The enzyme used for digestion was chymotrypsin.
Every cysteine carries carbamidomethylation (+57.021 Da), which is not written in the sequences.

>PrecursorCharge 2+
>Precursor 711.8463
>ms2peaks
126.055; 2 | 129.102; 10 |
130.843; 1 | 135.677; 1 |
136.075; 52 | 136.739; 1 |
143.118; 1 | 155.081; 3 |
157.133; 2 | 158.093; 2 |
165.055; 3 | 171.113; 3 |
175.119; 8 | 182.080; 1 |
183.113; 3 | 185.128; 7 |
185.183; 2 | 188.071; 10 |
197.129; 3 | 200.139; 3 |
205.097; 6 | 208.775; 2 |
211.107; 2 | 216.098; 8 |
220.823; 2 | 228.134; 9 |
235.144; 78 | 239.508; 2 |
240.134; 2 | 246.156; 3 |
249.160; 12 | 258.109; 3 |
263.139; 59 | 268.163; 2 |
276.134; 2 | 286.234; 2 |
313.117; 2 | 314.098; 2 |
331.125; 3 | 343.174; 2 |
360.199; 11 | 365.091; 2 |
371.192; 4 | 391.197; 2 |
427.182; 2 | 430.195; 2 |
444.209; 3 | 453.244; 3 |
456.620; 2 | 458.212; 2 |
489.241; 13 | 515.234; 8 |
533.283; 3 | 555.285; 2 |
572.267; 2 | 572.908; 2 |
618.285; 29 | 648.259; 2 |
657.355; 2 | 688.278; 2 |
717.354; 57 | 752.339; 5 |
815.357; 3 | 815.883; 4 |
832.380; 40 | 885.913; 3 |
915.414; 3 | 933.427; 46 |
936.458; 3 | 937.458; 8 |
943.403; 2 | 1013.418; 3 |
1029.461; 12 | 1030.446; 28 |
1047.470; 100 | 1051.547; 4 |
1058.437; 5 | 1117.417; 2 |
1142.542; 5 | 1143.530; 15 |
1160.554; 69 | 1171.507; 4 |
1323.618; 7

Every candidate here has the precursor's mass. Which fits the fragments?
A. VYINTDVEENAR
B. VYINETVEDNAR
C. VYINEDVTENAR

Answer: A
Looking at matched b and y ions, we get 12 for A, 8 for B and 9 for C.

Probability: 99%
Annotated peaks:
m/z 175.119: y1 +R
m/z 246.156: y2 +A
m/z 360.199: y3 +N
m/z 489.241: y4 +E
m/z 618.285: y5 +E
m/z 717.354: y6 +V
m/z 832.380: y7 +D
m/z 933.427: y8 +T
m/z 1047.470: y9 +N
m/z 1160.554: y10 +I
m/z 1323.618: y11 +Y
m/z 263.139: b2 +VY
m/z 158.093: y1-17
m/z 343.174: y3-17
m/z 815.357: y7-17
m/z 915.414: y8-18
m/z 458.212: y8-18(2+)
m/z 1029.461: y9-18
m/z 1030.446: y9-17
m/z 515.234: y9-18(2+)
m/z 1142.542: y10-18
m/z 1143.530: y10-17
m/z 572.267: y10-17(2+)
m/z 235.144: a2
m/z 200.139: internal-IN-28
m/z 216.098: internal-NT
m/z 228.134: internal-IN
m/z 331.125: internal-NTD
m/z 391.197: internal-YIN
m/z 430.195: internal-NTDV
m/z 444.209: internal-INTD
m/z 136.075: immonium Y